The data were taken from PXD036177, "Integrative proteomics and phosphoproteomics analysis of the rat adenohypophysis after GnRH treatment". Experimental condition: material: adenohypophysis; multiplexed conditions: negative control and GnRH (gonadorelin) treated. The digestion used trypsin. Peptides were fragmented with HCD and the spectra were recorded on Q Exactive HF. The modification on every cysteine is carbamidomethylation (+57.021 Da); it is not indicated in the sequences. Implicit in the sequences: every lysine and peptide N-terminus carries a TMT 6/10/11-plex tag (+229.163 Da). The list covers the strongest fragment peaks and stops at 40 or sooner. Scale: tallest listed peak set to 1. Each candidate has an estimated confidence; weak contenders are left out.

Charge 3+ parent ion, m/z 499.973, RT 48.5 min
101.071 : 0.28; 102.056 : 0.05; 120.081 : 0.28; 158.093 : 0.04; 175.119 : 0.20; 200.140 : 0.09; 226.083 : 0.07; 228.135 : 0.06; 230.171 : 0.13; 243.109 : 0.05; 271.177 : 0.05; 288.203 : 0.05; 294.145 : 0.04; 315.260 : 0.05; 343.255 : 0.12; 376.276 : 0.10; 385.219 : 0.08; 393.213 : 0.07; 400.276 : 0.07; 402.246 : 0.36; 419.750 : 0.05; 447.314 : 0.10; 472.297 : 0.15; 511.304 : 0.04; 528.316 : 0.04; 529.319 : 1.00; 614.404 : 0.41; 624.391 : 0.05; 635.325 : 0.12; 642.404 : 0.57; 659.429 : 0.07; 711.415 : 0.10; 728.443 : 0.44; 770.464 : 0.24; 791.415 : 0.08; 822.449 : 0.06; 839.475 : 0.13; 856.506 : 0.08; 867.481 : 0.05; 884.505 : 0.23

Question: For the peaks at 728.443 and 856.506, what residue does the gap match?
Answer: Difference 128.063, in line with glutamine (Q) (residue mass 128.059).

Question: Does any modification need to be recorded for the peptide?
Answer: None.

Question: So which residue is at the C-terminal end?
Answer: Residue: arginine (R).

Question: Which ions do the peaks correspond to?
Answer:
b3	529.319
b4	642.404
y6	728.443
y5	614.404
y3	402.246
imm. Q	101.071
b5	770.464
b6	884.505
y1	175.119
b2	472.297
tag ion	230.171
y7-NH3	839.475
b1	343.255
y6-NH3	711.415
internal NL-CO	200.140
y7	856.506
y3-NH3	385.219
internal NL	228.135
y2-NH3	271.177
y2	288.203
b4-H2O	624.391
internal QN	243.109
b6-NH3	867.481
a1	315.260
imm. E	102.056
b3-H2O	511.304
y1-NH3	158.093

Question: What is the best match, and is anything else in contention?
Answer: IEGLQNLVNLR
Assignment confidence: very strong, 99%

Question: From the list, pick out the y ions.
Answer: y1, y2, y3, y5, y6 and y7.

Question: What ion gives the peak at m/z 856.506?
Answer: For m/z 856.506, the assignment is y7: the last 7 residues (QNLVNLR), charge 1+.

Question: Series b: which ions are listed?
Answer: b1, b2, b3, b4, b5 and b6.